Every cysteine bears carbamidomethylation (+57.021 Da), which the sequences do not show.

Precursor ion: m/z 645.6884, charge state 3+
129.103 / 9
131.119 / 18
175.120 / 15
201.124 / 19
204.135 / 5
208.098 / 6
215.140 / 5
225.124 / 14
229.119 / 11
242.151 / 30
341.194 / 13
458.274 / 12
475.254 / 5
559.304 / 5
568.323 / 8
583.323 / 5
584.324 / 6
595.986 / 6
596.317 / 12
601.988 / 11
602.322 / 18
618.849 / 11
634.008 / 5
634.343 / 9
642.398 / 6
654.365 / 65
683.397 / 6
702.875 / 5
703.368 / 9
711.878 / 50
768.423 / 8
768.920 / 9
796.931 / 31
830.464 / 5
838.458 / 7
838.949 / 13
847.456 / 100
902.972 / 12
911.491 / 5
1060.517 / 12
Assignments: 175.120 (y1), 458.274 (y4), 642.398 (y6), 568.323 (y10 2+), 618.849 (y11 2+), 654.365 (y12 2+), 711.878 (y13 2+), 768.423 (y14 2+), 796.931 (y15 2+), 847.456 (y16 2+), 911.491 (y17 2+), 242.151 (b2), 702.875 (y13-H2O 2+), 703.368 (y13-NH3 2+), 838.458 (y16-H2O 2+), 838.949 (y16-NH3 2+), 902.972 (y17-NH3 2+), 225.124 (b2-NH3), 201.124 (internal LD-CO), 229.119 (internal LD), 768.920 (y14 2+ isotope)
Sequence: IQTGLDATHAERAIPVSR 0.99
Mods: none
Chemical formula: C82H139N27O27
Matched intensity: 73%
Cleavages seen: 11 of 17
Protein: Alpha-crystallin A chain (CRYAA, P02489)
Residues: 146-163
Species: Homo sapiens

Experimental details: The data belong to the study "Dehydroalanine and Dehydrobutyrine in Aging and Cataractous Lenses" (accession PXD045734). In terms of species, the sample is from Homo sapiens. The sample: material: lens fiber cells; extract: urea-insoluble fraction; lens region: outer nucleus. The protease used was trypsin. MS instrument: Q Exactive | fragmentation: HCD.